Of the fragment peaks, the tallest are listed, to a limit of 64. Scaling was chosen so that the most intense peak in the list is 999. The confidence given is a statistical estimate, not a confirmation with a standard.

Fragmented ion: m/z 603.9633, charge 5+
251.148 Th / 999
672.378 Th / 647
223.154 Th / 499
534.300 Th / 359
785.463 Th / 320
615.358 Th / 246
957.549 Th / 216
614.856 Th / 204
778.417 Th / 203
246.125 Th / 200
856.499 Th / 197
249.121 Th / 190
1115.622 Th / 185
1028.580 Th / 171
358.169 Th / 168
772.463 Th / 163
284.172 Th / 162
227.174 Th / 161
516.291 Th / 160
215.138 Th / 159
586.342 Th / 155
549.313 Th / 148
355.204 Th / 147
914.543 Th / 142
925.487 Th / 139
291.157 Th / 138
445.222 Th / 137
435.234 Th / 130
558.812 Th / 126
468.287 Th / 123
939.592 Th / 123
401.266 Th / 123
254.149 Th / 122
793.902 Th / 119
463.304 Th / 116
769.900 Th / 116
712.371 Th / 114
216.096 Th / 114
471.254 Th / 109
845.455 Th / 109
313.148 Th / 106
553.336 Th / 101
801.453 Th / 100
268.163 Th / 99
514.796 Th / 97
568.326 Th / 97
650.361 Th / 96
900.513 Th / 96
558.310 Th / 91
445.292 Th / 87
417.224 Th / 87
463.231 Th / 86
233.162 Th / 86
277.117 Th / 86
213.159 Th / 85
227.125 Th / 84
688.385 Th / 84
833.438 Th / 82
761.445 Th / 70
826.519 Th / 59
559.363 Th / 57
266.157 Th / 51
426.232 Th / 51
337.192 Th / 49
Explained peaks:
* 284.172 = y2 +HK
* 355.204 = y3 +A
* 468.287 = y4 +L
* 615.358 = y5 +F
* 672.378 = y6 +G
* 785.463 = y7 +L
* 856.499 = y8 +A
* 957.549 = y9 +T
* 1028.580 = y10 +A
* 514.796 = y10++
* 1115.622 = y11 +S
* 558.310 = y11++
* 614.856 = y12++ +L
* 251.148 = b2 +HL
* 435.234 = b4 +PS
* 534.300 = b5 +V
* 688.385 = b7 +PG
* 801.453 = b8 +L
* 914.543 = b9 +L
* 266.157 = y2-H2O
* 549.313 = y11-H2O++
* 417.224 = b4-H2O
* 516.291 = b5-H2O
* 223.154 = a2
* 215.138 = internal LT
* 227.174 = internal LL
* 254.149 = internal VPG
* 268.163 = internal PGL
* 558.812 = y11++ iso1
Putative peptide: HLPSVPGLLKLFGLTTILSATALGFLAHK [99%]
Mods: none
Calculated mass: 3014.7685 Da
Precursor mass error: +3.9 ppm
Bonds covered: 17 of 28
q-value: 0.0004
From protein: Amine oxidase [flavin-containing] B (Maob, Q8BW75)
Protein positions: 485-513
Taxon: Mus musculus
Residues whose order the peaks leave open: H1-L2, P3-S4, P6-G7, K10-I17, H28-K29

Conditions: Origin (species): Mus musculus. Recorded for this sample: genotype: wild type. For digestion, trypsin was used. Acquisition details: instrument Q Exactive Plus, fragmentation HCD.